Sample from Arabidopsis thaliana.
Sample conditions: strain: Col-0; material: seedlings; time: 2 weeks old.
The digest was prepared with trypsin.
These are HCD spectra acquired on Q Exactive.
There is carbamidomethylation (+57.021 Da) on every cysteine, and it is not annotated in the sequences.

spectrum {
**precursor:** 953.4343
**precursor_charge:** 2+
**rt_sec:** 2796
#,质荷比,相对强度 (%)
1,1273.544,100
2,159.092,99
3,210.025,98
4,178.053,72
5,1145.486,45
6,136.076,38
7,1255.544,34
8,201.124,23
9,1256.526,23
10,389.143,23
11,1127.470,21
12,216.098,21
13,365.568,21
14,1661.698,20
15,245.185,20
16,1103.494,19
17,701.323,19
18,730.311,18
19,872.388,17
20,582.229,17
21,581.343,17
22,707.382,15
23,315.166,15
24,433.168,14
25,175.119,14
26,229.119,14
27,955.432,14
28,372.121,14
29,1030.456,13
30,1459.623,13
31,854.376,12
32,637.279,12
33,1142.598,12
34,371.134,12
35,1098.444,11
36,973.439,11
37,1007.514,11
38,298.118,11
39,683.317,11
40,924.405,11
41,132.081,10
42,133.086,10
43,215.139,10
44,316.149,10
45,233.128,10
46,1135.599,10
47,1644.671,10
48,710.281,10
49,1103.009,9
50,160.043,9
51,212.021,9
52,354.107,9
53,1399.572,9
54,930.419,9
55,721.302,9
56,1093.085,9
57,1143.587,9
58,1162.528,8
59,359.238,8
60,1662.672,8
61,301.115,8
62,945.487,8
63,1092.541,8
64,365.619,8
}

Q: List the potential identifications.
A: EGYTIHGNTGDQWSDLL
Match confidence: 99%

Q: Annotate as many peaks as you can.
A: 136.076: imm. Y, 159.092: imm. W, 201.124: int(DL-CO), 215.139: int(TI), 216.098: int(NT), 229.119: int(DL), 245.185: y2, 301.115: int(GDQ), 316.149: int(SDL), 371.134: int(WSD-H2O), 389.143: int(WSD), 433.168: b4-H2O, 637.279: b12(2+), 683.317: b6-H2O, 701.323: b6, 721.302: b13-H2O(2+), 730.311: b13(2+), 854.376: b8-H2O, 872.388: b8, 955.432: b9-H2O, 973.439: b9, 1030.456: b10, 1127.470: b11-H2O, 1145.486: b11, 1255.544: b12-H2O, 1256.526: b12-NH3, 1273.544: b12, 1459.623: b13, 1644.671: b15-NH3, 1661.698: b15